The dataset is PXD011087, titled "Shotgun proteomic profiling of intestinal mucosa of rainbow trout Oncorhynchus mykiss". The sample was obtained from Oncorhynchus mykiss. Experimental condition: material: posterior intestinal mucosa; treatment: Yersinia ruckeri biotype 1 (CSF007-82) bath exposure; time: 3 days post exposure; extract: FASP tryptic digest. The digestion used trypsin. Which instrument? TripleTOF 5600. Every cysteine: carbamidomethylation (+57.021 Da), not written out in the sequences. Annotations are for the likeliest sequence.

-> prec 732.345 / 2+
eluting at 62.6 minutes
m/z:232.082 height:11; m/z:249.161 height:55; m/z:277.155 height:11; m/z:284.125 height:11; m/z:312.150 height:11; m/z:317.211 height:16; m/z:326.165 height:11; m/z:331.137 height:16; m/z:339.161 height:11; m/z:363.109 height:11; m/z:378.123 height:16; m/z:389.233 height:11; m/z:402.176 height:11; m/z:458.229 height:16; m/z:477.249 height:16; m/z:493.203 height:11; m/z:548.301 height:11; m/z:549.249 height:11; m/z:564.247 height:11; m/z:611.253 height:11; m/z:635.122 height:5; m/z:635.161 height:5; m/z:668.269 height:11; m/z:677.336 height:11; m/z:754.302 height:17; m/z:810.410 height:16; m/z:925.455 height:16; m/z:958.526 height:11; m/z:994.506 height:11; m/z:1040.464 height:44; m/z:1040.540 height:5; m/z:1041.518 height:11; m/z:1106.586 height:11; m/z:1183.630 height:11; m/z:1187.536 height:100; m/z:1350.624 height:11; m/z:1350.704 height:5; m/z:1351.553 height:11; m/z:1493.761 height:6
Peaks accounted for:
477.249	y4
810.410	y7
925.455	y8
1040.464	y9
1187.536	y10
1350.624	y11
277.155	b2
249.161	a2
Ranking:
- IYFDDYVACAVK [secure, 99%]
PTMs: only the fixed ones | Calculated mass: 1462.6803 Da | Matched intensity: 44% | Measured neutral mass: 1462.675 Da | Residues the ladder does not order: Y6-A8, C9-K12